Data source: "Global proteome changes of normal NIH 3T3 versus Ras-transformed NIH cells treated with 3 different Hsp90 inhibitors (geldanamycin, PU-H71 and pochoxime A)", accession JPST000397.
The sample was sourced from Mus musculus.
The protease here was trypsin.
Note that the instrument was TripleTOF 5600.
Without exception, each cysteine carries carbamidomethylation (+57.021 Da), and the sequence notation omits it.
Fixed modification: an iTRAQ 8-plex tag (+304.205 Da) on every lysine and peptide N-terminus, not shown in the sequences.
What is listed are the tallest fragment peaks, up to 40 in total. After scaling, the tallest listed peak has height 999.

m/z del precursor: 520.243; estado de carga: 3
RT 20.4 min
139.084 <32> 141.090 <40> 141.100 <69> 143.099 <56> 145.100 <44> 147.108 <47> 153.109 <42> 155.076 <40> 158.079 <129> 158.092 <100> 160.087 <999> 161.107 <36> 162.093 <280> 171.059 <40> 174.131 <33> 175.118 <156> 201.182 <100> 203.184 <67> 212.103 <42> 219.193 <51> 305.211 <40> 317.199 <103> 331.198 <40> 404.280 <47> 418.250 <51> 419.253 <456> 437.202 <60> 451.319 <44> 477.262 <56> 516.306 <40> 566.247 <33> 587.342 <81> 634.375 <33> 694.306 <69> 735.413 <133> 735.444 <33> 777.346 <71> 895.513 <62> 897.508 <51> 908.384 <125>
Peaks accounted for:
ion	m/z
y1-NH3	158.092
y1	175.118
intact tag	305.211
b1	419.253
y3	437.202
b2	516.306
y4	566.247
b3	587.342
y5	694.306
Peptide candidates: {"NPAMM[Oxidation]QEMMR": 0.55, "NPAM[Oxidation]MQEMMR": 0.40}
The peaks do not settle the modification site.
Observed mass: 1557.707 Da